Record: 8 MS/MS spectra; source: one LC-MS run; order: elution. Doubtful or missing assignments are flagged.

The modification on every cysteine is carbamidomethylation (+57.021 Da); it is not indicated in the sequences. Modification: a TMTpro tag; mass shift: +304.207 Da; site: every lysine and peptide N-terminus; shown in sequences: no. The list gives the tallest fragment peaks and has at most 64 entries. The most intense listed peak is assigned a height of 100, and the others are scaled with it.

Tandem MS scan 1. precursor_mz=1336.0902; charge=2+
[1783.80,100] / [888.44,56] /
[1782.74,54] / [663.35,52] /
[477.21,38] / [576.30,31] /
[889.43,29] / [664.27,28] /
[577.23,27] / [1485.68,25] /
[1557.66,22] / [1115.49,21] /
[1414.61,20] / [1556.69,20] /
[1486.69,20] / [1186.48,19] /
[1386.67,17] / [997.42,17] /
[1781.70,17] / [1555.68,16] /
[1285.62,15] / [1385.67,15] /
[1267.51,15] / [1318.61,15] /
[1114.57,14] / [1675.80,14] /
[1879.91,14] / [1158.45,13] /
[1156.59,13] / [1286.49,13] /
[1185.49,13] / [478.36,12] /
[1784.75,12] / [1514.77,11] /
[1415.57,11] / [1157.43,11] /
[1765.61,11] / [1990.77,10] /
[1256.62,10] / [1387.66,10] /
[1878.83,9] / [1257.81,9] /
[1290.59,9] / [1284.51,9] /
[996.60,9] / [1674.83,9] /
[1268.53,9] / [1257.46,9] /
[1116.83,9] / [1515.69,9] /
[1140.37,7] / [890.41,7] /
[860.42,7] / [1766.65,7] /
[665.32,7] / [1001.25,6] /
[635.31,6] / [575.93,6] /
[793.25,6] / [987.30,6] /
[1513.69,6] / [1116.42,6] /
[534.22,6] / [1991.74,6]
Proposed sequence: GDGEPQPEAAEQCGFTDTGN(deam)ER as its M+1 isotope, 0.65 / GDGEPQPEAAEQ(deam)CGFTDTGNER as its M+1 isotope, 0.25
Species: Streptomyces formicae
Interpreted peaks (first sequence):
[1783.80,100] unassigned / [888.44,56] b6 /
[1782.74,54] y16 / [663.35,52] b4 /
[477.21,38] b2 / [576.30,31] unassigned /
[889.43,29] b6 isotope / [664.27,28] b4 isotope /
[577.23,27] y5 / [1485.68,25] y13 /
[1557.66,22] y14 isotope / [1115.49,21] unassigned /
[1414.61,20] y12 / [1556.69,20] y14 /
[1486.69,20] y13 isotope / [1186.48,19] unassigned /
[1386.67,17] unassigned / [997.42,17] y9 /
[1781.70,17] unassigned / [1555.68,16] unassigned /
[1285.62,15] y11 / [1385.67,15] b11 /
[1267.51,15] y11-H2O / [1318.61,15] unassigned /
[1114.57,14] b8 / [1675.80,14] unassigned /
[1879.91,14] unassigned / [1158.45,13] unassigned /
[1156.59,13] unassigned / [1286.49,13] y11 isotope /
[1185.49,13] b9 / [478.36,12] b2 isotope /
[1784.75,12] unassigned / [1514.77,11] unassigned /
[1415.57,11] y12 isotope / [1157.43,11] y10 /
[1765.61,11] unassigned / [1990.77,10] y18-NH3 /
[1256.62,10] b10 / [1387.66,10] unassigned /
[1878.83,9] unassigned / [1257.81,9] unassigned /
[1290.59,9] unassigned / [1284.51,9] unassigned /
[996.60,9] unassigned / [1674.83,9] unassigned /
[1268.53,9] unassigned / [1257.46,9] b10 isotope /
[1116.83,9] unassigned / [1515.69,9] unassigned /
[1140.37,7] y10-NH3 / [890.41,7] unassigned /
[860.42,7] a6 / [1766.65,7] unassigned /
[665.32,7] unassigned / [1001.25,6] unassigned /
[635.31,6] a4 / [575.93,6] unassigned /
[793.25,6] y7 / [987.30,6] unassigned /
[1513.69,6] b12 / [1116.42,6] unassigned /
[534.22,6] b3 / [1991.74,6] y18-NH3 isotope

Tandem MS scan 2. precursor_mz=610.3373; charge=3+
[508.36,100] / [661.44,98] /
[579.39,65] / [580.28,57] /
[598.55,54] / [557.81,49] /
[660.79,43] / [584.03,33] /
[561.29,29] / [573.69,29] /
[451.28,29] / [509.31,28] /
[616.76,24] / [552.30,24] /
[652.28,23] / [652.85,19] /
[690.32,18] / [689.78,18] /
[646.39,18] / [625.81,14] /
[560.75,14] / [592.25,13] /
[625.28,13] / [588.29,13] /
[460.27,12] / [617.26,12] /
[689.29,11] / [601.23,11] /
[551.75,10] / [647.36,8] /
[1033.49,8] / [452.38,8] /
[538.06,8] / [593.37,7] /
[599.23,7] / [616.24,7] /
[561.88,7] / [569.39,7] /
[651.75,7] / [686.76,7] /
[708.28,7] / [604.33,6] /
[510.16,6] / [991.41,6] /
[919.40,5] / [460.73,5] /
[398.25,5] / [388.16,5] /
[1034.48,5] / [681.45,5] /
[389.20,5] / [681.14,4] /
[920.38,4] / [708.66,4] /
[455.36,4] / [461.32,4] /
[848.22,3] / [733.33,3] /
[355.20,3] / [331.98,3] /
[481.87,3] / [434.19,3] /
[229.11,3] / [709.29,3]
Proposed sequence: ELVSDANSEAGK as its M+1 isotope, 0.99
Cleavages seen: 9 of 11; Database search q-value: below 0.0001; Species: Streptomyces formicae
Interpreted peaks:
[508.36,100] y2 / [661.44,98] unassigned /
[579.39,65] y3 / [580.28,57] unassigned /
[598.55,54] unassigned / [557.81,49] unassigned /
[660.79,43] b10(2+) / [584.03,33] unassigned /
[561.29,29] unassigned / [573.69,29] unassigned /
[451.28,29] y1 / [509.31,28] y2 isotope /
[616.76,24] unassigned / [552.30,24] unassigned /
[652.28,23] unassigned / [652.85,19] unassigned /
[690.32,18] y4-H2O / [689.78,18] unassigned /
[646.39,18] b3 / [625.81,14] b9(2+) /
[560.75,14] b8(2+) / [592.25,13] y9(2+) /
[625.28,13] unassigned / [588.29,13] unassigned /
[460.27,12] b6(2+) / [617.26,12] unassigned /
[689.29,11] unassigned / [601.23,11] unassigned /
[551.75,10] b8-H2O(2+) / [647.36,8] b3 isotope /
[1033.49,8] b7 / [452.38,8] y1 isotope /
[538.06,8] unassigned / [593.37,7] unassigned /
[599.23,7] unassigned / [616.24,7] unassigned /
[561.88,7] unassigned / [569.39,7] unassigned /
[651.75,7] unassigned / [686.76,7] unassigned /
[708.28,7] y4 / [604.33,6] unassigned /
[510.16,6] unassigned / [991.41,6] unassigned /
[919.40,5] b6 / [460.73,5] unassigned /
[398.25,5] y5(2+) / [388.16,5] unassigned /
[1034.48,5] b7 isotope / [681.45,5] unassigned /
[389.20,5] unassigned / [681.14,4] unassigned /
[920.38,4] b6 isotope / [708.66,4] unassigned /
[455.36,4] y6(2+) / [461.32,4] unassigned /
[848.22,3] unassigned / [733.33,3] b4 /
[355.20,3] unassigned / [331.98,3] unassigned /
[481.87,3] unassigned / [434.19,3] b1 /
[229.11,3] unassigned / [709.29,3] unassigned

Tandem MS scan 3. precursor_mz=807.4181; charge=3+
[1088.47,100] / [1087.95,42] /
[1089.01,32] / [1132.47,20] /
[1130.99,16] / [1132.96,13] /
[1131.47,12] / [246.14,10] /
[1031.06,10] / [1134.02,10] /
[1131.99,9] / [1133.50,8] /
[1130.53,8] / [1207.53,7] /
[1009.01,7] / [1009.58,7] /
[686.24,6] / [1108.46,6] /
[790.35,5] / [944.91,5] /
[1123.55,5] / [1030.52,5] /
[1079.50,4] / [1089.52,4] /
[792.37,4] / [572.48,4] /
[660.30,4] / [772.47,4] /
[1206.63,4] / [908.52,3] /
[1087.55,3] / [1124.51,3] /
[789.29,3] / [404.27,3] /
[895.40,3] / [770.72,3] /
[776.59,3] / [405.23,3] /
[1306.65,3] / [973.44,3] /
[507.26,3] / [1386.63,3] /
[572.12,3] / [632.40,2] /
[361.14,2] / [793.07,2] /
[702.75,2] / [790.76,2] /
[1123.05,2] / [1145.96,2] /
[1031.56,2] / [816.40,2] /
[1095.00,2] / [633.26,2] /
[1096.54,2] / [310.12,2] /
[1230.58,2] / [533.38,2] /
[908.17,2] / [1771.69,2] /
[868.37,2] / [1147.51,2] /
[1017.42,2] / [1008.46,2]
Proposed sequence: VEVSAPEGVTQETVGRDDAR as its M+1 isotope, 0.75 / VEVSAPEGVTQ(deam)ETVGRDDAR, 0.15
Species: Streptomyces formicae
Interpreted peaks (first sequence):
[1088.47,100] unassigned / [1087.95,42] b18(2+) /
[1089.01,32] unassigned / [1132.47,20] unassigned /
[1130.99,16] unassigned / [1132.96,13] unassigned /
[1131.47,12] unassigned / [246.14,10] y2 /
[1031.06,10] unassigned / [1134.02,10] unassigned /
[1131.99,9] unassigned / [1133.50,8] unassigned /
[1130.53,8] unassigned / [1207.53,7] unassigned /
[1009.01,7] unassigned / [1009.58,7] unassigned /
[686.24,6] unassigned / [1108.46,6] unassigned /
[790.35,5] b5 / [944.91,5] unassigned /
[1123.55,5] unassigned / [1030.52,5] unassigned /
[1079.50,4] unassigned / [1089.52,4] unassigned /
[792.37,4] unassigned / [572.48,4] unassigned /
[660.30,4] unassigned / [772.47,4] b5-H2O /
[1206.63,4] unassigned / [908.52,3] unassigned /
[1087.55,3] unassigned / [1124.51,3] unassigned /
[789.29,3] unassigned / [404.27,3] b1 /
[895.40,3] unassigned / [770.72,3] unassigned /
[776.59,3] unassigned / [405.23,3] unassigned /
[1306.65,3] unassigned / [973.44,3] unassigned /
[507.26,3] unassigned / [1386.63,3] y13-NH3 /
[572.12,3] unassigned / [632.40,2] unassigned /
[361.14,2] y3 / [793.07,2] unassigned /
[702.75,2] unassigned / [790.76,2] unassigned /
[1123.05,2] b19(2+) / [1145.96,2] unassigned /
[1031.56,2] unassigned / [816.40,2] b13(2+) /
[1095.00,2] unassigned / [633.26,2] unassigned /
[1096.54,2] unassigned / [310.12,2] unassigned /
[1230.58,2] unassigned / [533.38,2] b2 /
[908.17,2] unassigned / [1771.69,2] unassigned /
[868.37,2] unassigned / [1147.51,2] unassigned /
[1017.42,2] unassigned / [1008.46,2] unassigned

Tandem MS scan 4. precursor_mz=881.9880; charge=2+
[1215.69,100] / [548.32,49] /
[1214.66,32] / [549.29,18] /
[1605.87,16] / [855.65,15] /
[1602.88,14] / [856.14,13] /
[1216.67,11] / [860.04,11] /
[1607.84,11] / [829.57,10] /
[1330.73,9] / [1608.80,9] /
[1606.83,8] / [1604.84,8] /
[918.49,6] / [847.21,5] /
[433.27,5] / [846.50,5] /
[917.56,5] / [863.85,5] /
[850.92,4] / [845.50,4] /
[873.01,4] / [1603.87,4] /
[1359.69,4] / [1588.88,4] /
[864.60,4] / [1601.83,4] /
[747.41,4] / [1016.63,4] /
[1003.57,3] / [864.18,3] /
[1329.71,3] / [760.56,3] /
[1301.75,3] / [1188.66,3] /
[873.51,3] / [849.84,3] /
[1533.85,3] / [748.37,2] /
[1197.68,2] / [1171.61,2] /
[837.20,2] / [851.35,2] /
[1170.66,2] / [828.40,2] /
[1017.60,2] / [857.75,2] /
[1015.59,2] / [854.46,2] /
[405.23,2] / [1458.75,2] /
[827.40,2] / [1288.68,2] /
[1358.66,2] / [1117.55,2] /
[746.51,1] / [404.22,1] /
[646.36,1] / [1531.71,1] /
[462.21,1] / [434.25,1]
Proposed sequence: QDPTVGITALGTER as its M+1 isotope, 0.99
Cleavages seen: 7 of 13; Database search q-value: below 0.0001; Species: Streptomyces formicae
Interpreted peaks:
[1215.69,100] unassigned / [548.32,49] b2 /
[1214.66,32] y12 / [549.29,18] b2 isotope /
[1605.87,16] unassigned / [855.65,15] unassigned /
[1602.88,14] unassigned / [856.14,13] unassigned /
[1216.67,11] unassigned / [860.04,11] unassigned /
[1607.84,11] unassigned / [829.57,10] unassigned /
[1330.73,9] unassigned / [1608.80,9] unassigned /
[1606.83,8] unassigned / [1604.84,8] unassigned /
[918.49,6] unassigned / [847.21,5] unassigned /
[433.27,5] b1 / [846.50,5] unassigned /
[917.56,5] y9 / [863.85,5] unassigned /
[850.92,4] unassigned / [845.50,4] b5 /
[873.01,4] unassigned / [1603.87,4] unassigned /
[1359.69,4] unassigned / [1588.88,4] unassigned /
[864.60,4] unassigned / [1601.83,4] unassigned /
[747.41,4] y7 / [1016.63,4] y10 /
[1003.57,3] unassigned / [864.18,3] unassigned /
[1329.71,3] y13 / [760.56,3] unassigned /
[1301.75,3] unassigned / [1188.66,3] unassigned /
[873.51,3] unassigned / [849.84,3] unassigned /
[1533.85,3] unassigned / [748.37,2] unassigned /
[1197.68,2] y12-NH3 / [1171.61,2] unassigned /
[837.20,2] unassigned / [851.35,2] unassigned /
[1170.66,2] b9-NH3 / [828.40,2] unassigned /
[1017.60,2] y10 isotope / [857.75,2] unassigned /
[1015.59,2] b7 / [854.46,2] unassigned /
[405.23,2] unassigned / [1458.75,2] unassigned /
[827.40,2] unassigned / [1288.68,2] unassigned /
[1358.66,2] unassigned / [1117.55,2] unassigned /
[746.51,1] unassigned / [404.22,1] unassigned /
[646.36,1] y6 / [1531.71,1] unassigned /
[462.21,1] y4 / [434.25,1] b1 isotope

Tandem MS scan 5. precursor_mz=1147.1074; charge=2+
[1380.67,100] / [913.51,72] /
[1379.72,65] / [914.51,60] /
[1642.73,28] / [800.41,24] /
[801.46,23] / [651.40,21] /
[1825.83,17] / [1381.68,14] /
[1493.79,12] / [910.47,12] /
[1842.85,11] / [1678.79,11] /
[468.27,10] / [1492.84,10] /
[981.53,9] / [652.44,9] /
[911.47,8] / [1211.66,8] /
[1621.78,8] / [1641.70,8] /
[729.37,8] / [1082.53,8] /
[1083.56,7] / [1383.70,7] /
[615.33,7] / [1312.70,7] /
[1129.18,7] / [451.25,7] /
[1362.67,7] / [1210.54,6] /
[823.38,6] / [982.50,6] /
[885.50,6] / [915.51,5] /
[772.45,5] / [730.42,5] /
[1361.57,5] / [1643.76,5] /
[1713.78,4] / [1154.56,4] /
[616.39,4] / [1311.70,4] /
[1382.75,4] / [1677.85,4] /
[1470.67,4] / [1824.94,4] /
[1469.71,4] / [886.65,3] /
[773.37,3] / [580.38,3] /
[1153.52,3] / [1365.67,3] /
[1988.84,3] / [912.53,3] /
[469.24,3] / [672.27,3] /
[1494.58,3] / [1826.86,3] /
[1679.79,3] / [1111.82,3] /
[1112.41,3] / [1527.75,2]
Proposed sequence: YFGGALPEATASGDAEK as its M+1 isotope, 0.99
Cleavages seen: 14 of 16; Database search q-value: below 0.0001; Species: Streptomyces formicae
Interpreted peaks:
[1380.67,100] unassigned / [913.51,72] b6 /
[1379.72,65] y11 / [914.51,60] unassigned /
[1642.73,28] unassigned / [800.41,24] b5 /
[801.46,23] unassigned / [651.40,21] y3 /
[1825.83,17] unassigned / [1381.68,14] unassigned /
[1493.79,12] unassigned / [910.47,12] y6 /
[1842.85,11] unassigned / [1678.79,11] unassigned /
[468.27,10] b1 / [1492.84,10] y12 /
[981.53,9] y7 / [652.44,9] y3 isotope /
[911.47,8] y6 isotope / [1211.66,8] unassigned /
[1621.78,8] unassigned / [1641.70,8] b14 /
[729.37,8] b4 / [1082.53,8] y8 /
[1083.56,7] unassigned / [1383.70,7] unassigned /
[615.33,7] b2 / [1312.70,7] unassigned /
[1129.18,7] unassigned / [451.25,7] y1 /
[1362.67,7] y11-NH3 / [1210.54,6] b9 /
[823.38,6] y5 / [982.50,6] unassigned /
[885.50,6] a6 / [915.51,5] unassigned /
[772.45,5] a5 / [730.42,5] unassigned /
[1361.57,5] unassigned / [1643.76,5] unassigned /
[1713.78,4] unassigned / [1154.56,4] unassigned /
[616.39,4] unassigned / [1311.70,4] b10 /
[1382.75,4] b11 / [1677.85,4] y15 /
[1470.67,4] b12 isotope / [1824.94,4] y16 /
[1469.71,4] b12 / [886.65,3] unassigned /
[773.37,3] unassigned / [580.38,3] y2 /
[1153.52,3] y9 / [1365.67,3] b11-NH3 /
[1988.84,3] unassigned / [912.53,3] unassigned /
[469.24,3] b1 isotope / [672.27,3] b3 /
[1494.58,3] unassigned / [1826.86,3] unassigned /
[1679.79,3] unassigned / [1111.82,3] unassigned /
[1112.41,3] unassigned / [1527.75,2] unassigned

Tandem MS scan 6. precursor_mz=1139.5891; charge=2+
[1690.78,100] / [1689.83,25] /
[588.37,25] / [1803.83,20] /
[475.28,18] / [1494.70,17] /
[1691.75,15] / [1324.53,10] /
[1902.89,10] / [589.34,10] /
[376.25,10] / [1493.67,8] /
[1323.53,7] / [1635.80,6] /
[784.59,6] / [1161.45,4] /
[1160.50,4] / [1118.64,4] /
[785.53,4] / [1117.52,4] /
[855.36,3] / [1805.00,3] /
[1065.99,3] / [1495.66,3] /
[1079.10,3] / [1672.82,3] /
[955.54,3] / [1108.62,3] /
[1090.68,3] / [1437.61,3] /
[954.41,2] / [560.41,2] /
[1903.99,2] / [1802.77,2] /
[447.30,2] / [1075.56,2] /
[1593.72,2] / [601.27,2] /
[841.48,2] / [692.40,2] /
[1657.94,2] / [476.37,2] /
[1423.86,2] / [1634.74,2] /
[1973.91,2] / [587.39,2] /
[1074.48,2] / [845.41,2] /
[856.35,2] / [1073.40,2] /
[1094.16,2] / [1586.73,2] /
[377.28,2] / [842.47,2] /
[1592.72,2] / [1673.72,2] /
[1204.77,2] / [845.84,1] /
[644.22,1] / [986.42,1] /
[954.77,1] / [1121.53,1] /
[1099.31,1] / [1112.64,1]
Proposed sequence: AVLPVGLYSSMYATCNAR as its M+1 isotope, 0.99
Cleavages seen: 11 of 17; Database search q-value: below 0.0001; Species: Streptomyces formicae
Interpreted peaks:
[1690.78,100] unassigned / [1689.83,25] y15 /
[588.37,25] b3 / [1803.83,20] unassigned /
[475.28,18] b2 / [1494.70,17] unassigned /
[1691.75,15] unassigned / [1324.53,10] unassigned /
[1902.89,10] unassigned / [589.34,10] b3 isotope /
[376.25,10] b1 / [1493.67,8] y13 /
[1323.53,7] y11 / [1635.80,6] unassigned /
[784.59,6] b5 / [1161.45,4] unassigned /
[1160.50,4] y10 / [1118.64,4] unassigned /
[785.53,4] unassigned / [1117.52,4] unassigned /
[855.36,3] y7 / [1805.00,3] unassigned /
[1065.99,3] unassigned / [1495.66,3] unassigned /
[1079.10,3] unassigned / [1672.82,3] y15-NH3 /
[955.54,3] unassigned / [1108.62,3] unassigned /
[1090.68,3] unassigned / [1437.61,3] unassigned /
[954.41,2] unassigned / [560.41,2] a3 /
[1903.99,2] unassigned / [1802.77,2] y16 /
[447.30,2] a2 / [1075.56,2] unassigned /
[1593.72,2] unassigned / [601.27,2] unassigned /
[841.48,2] b6 / [692.40,2] y6 /
[1657.94,2] unassigned / [476.37,2] b2 isotope /
[1423.86,2] unassigned / [1634.74,2] unassigned /
[1973.91,2] unassigned / [587.39,2] unassigned /
[1074.48,2] unassigned / [845.41,2] unassigned /
[856.35,2] y7 isotope / [1073.40,2] unassigned /
[1094.16,2] unassigned / [1586.73,2] unassigned /
[377.28,2] b1 isotope / [842.47,2] unassigned /
[1592.72,2] unassigned / [1673.72,2] y15-NH3 isotope /
[1204.77,2] b9 / [845.84,1] unassigned /
[644.22,1] unassigned / [986.42,1] y8 /
[954.77,1] unassigned / [1121.53,1] unassigned /
[1099.31,1] unassigned / [1112.64,1] unassigned

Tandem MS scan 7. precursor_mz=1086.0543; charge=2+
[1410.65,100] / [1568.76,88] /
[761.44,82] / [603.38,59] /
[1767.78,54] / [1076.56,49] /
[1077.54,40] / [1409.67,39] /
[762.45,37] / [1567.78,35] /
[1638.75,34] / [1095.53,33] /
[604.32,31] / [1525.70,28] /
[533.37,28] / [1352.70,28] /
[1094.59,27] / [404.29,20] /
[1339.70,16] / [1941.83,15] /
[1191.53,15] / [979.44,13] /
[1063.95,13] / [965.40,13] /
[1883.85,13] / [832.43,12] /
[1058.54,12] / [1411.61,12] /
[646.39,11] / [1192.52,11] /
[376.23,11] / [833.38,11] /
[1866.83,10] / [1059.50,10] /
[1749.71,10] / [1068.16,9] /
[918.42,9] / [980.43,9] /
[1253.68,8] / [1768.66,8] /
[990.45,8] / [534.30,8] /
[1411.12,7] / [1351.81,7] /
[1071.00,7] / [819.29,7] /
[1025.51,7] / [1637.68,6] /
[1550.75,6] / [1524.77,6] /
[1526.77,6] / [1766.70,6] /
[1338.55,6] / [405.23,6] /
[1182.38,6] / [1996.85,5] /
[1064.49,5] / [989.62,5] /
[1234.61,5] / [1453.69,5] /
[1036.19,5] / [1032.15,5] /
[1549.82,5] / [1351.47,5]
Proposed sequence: VELDAFDSAVTDWELR as its M+1 isotope, 0.99
Cleavages seen: 11 of 15; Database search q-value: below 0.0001; Species: Streptomyces formicae
Interpreted peaks:
[1410.65,100] unassigned / [1568.76,88] unassigned /
[761.44,82] b4 / [603.38,59] y4 /
[1767.78,54] unassigned / [1076.56,49] unassigned /
[1077.54,40] unassigned / [1409.67,39] y12 /
[762.45,37] b4 isotope / [1567.78,35] b12 /
[1638.75,34] unassigned / [1095.53,33] unassigned /
[604.32,31] y4 isotope / [1525.70,28] unassigned /
[533.37,28] b2 / [1352.70,28] unassigned /
[1094.59,27] b7 / [404.29,20] b1 /
[1339.70,16] unassigned / [1941.83,15] unassigned /
[1191.53,15] y10 / [979.44,13] b6 /
[1063.95,13] unassigned / [965.40,13] unassigned /
[1883.85,13] unassigned / [832.43,12] b5 /
[1058.54,12] y9-H2O / [1411.61,12] unassigned /
[646.39,11] b3 / [1192.52,11] y10 isotope /
[376.23,11] a1 / [833.38,11] unassigned /
[1866.83,10] unassigned / [1059.50,10] unassigned /
[1749.71,10] y15-NH3 / [1068.16,9] unassigned /
[918.42,9] y7 / [980.43,9] b6 isotope /
[1253.68,8] unassigned / [1768.66,8] unassigned /
[990.45,8] unassigned / [534.30,8] b2 isotope /
[1411.12,7] unassigned / [1351.81,7] b10 /
[1071.00,7] unassigned / [819.29,7] unassigned /
[1025.51,7] unassigned / [1637.68,6] y14 /
[1550.75,6] b12-NH3 / [1524.77,6] y13 /
[1526.77,6] unassigned / [1766.70,6] y15 /
[1338.55,6] y11 / [405.23,6] b1 isotope /
[1182.38,6] unassigned / [1996.85,5] unassigned /
[1064.49,5] unassigned / [989.62,5] y8 /
[1234.61,5] b9-H2O / [1453.69,5] unassigned /
[1036.19,5] unassigned / [1032.15,5] unassigned /
[1549.82,5] b12-H2O / [1351.47,5] unassigned

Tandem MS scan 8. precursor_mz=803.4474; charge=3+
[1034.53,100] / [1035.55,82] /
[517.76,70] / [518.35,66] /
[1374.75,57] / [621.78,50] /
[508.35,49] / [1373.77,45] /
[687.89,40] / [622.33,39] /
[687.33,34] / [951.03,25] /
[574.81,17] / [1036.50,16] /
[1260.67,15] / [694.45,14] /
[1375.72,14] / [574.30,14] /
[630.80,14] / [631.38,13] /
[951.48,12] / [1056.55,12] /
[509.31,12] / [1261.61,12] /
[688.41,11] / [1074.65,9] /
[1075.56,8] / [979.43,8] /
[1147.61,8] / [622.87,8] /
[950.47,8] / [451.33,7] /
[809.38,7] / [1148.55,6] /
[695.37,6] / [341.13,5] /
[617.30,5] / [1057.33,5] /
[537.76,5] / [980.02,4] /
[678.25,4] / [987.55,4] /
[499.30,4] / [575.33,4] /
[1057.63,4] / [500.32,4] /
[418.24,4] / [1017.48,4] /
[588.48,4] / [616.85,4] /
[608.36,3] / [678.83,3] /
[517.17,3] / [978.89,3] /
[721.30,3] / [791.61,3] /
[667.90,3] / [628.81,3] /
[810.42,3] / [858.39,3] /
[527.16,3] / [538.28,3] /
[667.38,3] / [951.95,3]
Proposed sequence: LGINLDGSWLPQDWGK as its M+1 isotope, 0.99
Cleavages seen: 10 of 15; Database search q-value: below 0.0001; Species: Streptomyces formicae
Interpreted peaks:
[1034.53,100] y6 / [1035.55,82] y6 isotope /
[517.76,70] y6(2+) / [518.35,66] unassigned /
[1374.75,57] unassigned / [621.78,50] b9-H2O(2+) /
[508.35,49] y2 / [1373.77,45] b10 /
[687.89,40] unassigned / [622.33,39] unassigned /
[687.33,34] b10(2+) / [951.03,25] unassigned /
[574.81,17] y7(2+) / [1036.50,16] unassigned /
[1260.67,15] b9 / [694.45,14] y3 /
[1375.72,14] unassigned / [574.30,14] unassigned /
[630.80,14] b9(2+) / [631.38,13] unassigned /
[951.48,12] unassigned / [1056.55,12] b8-H2O /
[509.31,12] y2 isotope / [1261.61,12] b9 isotope /
[688.41,11] unassigned / [1074.65,9] b8 /
[1075.56,8] unassigned / [979.43,8] b15(2+) /
[1147.61,8] y7 / [622.87,8] unassigned /
[950.47,8] b14(2+) / [451.33,7] y1 /
[809.38,7] y4 / [1148.55,6] y7 isotope /
[695.37,6] y3 isotope / [341.13,5] unassigned /
[617.30,5] unassigned / [1057.33,5] unassigned /
[537.76,5] b8(2+) / [980.02,4] unassigned /
[678.25,4] unassigned / [987.55,4] b7 /
[499.30,4] unassigned / [575.33,4] unassigned /
[1057.63,4] unassigned / [500.32,4] unassigned /
[418.24,4] b1 / [1017.48,4] unassigned /
[588.48,4] b3 / [616.85,4] unassigned /
[608.36,3] unassigned / [678.83,3] unassigned /
[517.17,3] unassigned / [978.89,3] unassigned /
[721.30,3] unassigned / [791.61,3] unassigned /
[667.90,3] unassigned / [628.81,3] unassigned /
[810.42,3] y4 isotope / [858.39,3] unassigned /
[527.16,3] unassigned / [538.28,3] unassigned /
[667.38,3] y8(2+) / [951.95,3] unassigned

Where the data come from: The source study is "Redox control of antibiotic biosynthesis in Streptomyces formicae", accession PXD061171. Source species: Streptomyces formicae. Sample conditions: material: whole-cell biomass; medium: SFM agar; time: 5 days growth. The digestion used trypsin. Acquired on Orbitrap Eclipse with CID. Fragments were measured at unit resolution, so match them within 0.5 m/z.